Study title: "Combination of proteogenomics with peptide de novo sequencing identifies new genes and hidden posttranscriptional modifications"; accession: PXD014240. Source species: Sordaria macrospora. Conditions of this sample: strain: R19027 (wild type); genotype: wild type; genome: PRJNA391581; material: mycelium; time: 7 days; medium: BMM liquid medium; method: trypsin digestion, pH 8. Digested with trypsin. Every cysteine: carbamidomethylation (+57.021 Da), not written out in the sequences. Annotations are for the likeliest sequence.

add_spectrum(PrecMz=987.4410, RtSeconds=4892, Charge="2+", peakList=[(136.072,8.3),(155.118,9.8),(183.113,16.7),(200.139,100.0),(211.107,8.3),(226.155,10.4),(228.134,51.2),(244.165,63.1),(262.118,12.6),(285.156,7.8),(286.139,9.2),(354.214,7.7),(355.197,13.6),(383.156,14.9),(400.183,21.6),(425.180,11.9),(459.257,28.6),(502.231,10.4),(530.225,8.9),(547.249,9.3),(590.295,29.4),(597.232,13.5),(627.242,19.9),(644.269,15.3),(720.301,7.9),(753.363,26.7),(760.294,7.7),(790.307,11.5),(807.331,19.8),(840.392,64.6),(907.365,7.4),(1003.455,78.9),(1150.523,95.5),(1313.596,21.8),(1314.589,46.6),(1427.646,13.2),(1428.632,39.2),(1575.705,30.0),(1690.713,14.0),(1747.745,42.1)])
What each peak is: y2 (244.165), y4 (459.257), y5 (590.295), y6 (753.363), y7 (840.392), y8 (1003.455), y8^2 (502.231), y9 (1150.523), y10 (1313.596), b2 (228.134), b3 (285.156), b4 (400.183), b5 (547.249), y2-18 (226.155), y3-18 (354.214), y3-17 (355.197), b2-17 (211.107), b4-17 (383.156), b5-17 (530.225), b6-17 (644.269), b7-17 (807.331), a2 (200.139), FN internal (262.118), LGD internal (286.139), FNY internal (425.180)
Best candidate: NLGDFNYFYSYMSQPK 99%
Monoisotopic mass: 1972.8665 Da | Intensity explained: 72% | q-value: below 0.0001 | From protein: Gfo/Idh/MocA-like oxidoreductase N-terminal domain-containing protein (SMACR_06595, A0A8S8ZXE7) | Protein positions: 180-195 | Protein's organism: Sordaria macrospora | Observed mass: 1972.867 Da